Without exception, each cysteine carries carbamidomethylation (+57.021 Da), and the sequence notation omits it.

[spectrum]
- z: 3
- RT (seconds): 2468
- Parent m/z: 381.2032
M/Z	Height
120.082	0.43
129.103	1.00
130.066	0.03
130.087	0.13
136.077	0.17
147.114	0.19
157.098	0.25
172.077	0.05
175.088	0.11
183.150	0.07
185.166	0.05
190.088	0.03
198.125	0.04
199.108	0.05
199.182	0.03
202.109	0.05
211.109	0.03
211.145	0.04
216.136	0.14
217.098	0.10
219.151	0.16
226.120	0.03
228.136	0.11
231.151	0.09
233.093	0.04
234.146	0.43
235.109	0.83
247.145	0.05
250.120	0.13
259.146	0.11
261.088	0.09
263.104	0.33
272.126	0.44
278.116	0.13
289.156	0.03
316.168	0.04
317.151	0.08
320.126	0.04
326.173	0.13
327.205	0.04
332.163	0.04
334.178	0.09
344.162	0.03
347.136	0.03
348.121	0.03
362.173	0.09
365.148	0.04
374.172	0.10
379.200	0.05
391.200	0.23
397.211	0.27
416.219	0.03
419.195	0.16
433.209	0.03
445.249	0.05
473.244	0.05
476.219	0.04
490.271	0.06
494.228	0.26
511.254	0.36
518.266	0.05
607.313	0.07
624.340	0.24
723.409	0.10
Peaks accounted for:
- 120.082: imm F
- 129.103: a2
- 130.087: y1-NH3
- 136.077: imm Y
- 147.114: y1
- 157.098: b2
- 199.108: y3++
- 216.136: y2-H2O
- 219.151: internal FV-CO
- 228.136: internal LN
- 234.146: y2
- 235.109: internal DF-CO
- 247.145: internal FV
- 250.120: internal NY-CO
- 263.104: internal DF
- 272.126: b3
- 278.116: internal NY
- 327.205: internal VLN
- 347.136: internal NYS-H2O
- 362.173: internal VDF
- 365.148: internal NYS
- 379.200: y3-H2O
- 391.200: a4
- 397.211: y3
- 419.195: b4
- 490.271: a5
- 494.228: y4-NH3
- 511.254: y4
- 518.266: b5
- 607.313: y5-NH3
- 624.340: y5
- 723.409: y6
ID: GVDFVLNYSK
Estimated probability: 0.99
Mods: none; Elemental formula: C53H80N12O16; Theoretical neutral mass: 1140.5815 Da; Intensity explained: 80%; Taxon: Homo sapiens; Neutral mass: 1140.588 Da; Order not fixed by the main ion series: G1-V2

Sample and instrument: Source organism: Homo sapiens. Enzyme used for proteolysis: trypsin. Tandem mass spectra were obtained by HCD.